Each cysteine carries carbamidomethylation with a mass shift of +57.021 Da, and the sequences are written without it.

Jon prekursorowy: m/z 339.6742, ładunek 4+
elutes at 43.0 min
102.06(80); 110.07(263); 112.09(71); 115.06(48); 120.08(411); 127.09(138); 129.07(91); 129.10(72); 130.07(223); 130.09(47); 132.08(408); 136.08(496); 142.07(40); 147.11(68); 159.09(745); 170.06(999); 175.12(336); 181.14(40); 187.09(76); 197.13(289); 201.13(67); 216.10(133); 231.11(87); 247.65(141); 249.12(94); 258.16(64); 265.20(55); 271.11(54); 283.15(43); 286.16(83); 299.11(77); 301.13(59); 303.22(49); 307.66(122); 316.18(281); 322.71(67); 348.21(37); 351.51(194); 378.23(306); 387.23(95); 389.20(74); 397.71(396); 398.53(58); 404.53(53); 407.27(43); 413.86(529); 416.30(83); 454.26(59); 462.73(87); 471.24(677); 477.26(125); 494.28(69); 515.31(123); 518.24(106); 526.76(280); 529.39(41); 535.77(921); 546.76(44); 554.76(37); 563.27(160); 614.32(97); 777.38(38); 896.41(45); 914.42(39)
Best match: VWEFYHYRR, high
Modified residues: none
Calculated monoisotopic mass: 1354.6571 Da
Protein match: NAD-dependent protein deacylase sirtuin-5, mitochondrial (SIRT5, Q9NXA8)
Protein positions: 98-106
Measured neutral mass: 1354.668 Da
Residues the ladder does not order: V1-W2, Y7-R8
Fragment matches: 175.12 y1; 494.28 y3; 247.65 y3^2; 316.18 y4^2; 397.71 y5^2; 471.24 y6^2; 535.77 y7^2; 286.16 b2; 477.26 y3-17; 614.32 y4-17; 307.66 y4-17^2; 777.38 y5-17; 389.20 y5-17^2; 462.73 y6-17^2; 526.76 y7-18^2; 258.16 a2; 301.13 int(YH); 102.06 imm(E); 110.07 imm(H); 112.09 imm(R-17); 120.08 imm(F); 136.08 imm(Y); 159.09 imm(W)

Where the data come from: The material is from Homo sapiens. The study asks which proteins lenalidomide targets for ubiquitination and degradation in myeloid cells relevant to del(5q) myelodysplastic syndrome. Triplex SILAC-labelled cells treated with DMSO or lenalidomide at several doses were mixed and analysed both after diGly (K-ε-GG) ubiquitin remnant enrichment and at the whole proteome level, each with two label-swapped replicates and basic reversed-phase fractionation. Recorded for this sample: extract: whole proteome; method: triplex SILAC (light/medium/heavy), basic reversed-phase fractionation, Q Exactive; silac mix: light DMSO, medium lenalidomide 1 uM, heavy lenalidomide 10 uM; fraction: 20. The proteins were cleaved with trypsin. Peptide fragmentation: HCD.